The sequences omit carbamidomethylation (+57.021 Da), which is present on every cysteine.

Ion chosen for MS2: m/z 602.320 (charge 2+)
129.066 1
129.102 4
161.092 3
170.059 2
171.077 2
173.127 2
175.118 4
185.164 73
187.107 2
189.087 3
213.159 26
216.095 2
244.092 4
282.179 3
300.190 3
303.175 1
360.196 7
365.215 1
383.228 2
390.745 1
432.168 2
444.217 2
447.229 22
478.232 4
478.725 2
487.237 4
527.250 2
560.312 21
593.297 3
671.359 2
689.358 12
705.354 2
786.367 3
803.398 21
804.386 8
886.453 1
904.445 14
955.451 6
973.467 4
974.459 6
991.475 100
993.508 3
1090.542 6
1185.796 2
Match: LVSTNELSGGAR [0.99]
Calculated monoisotopic mass: 1202.6255 Da
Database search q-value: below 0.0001
From protein: Dynamin (dyn-1, P39055)
Residues: 353-364
Protein's organism: Caenorhabditis elegans
Precursor neutral mass: 1202.625 Da
Residues the ladder does not order: G10-A11
Peak labels: int GA 129.07, int ST-CO 161.09, int ST-H2O 171.08, y1 175.12, a2 185.16, int VS 187.11, int ST 189.09, b2 213.16, int TN 216.10, int NE 244.09, b3-H2O 282.18, b3 300.19, y3 303.18, y4 360.20, b4-H2O 383.23, int STNE 432.17, y5 447.23, y10-H2O 2+ 487.24, y6 560.31, y7 689.36, y8-NH3 786.37, y8 803.40, y9 904.45, y10-H2O 973.47, y10 991.48, y11 1090.54

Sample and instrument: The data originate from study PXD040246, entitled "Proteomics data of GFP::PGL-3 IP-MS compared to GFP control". Sample organism: Caenorhabditis elegans. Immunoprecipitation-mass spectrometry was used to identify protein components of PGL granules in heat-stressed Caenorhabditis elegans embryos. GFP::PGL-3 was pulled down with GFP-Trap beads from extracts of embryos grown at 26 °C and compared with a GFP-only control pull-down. The sample: material: embryos; treatment: heat stress (26 °C); extract: GFP-Trap immunoprecipitation. Cleavage enzyme: trypsin. The instrument in this experiment was Orbitrap Exploris 480; ions were fragmented by HCD.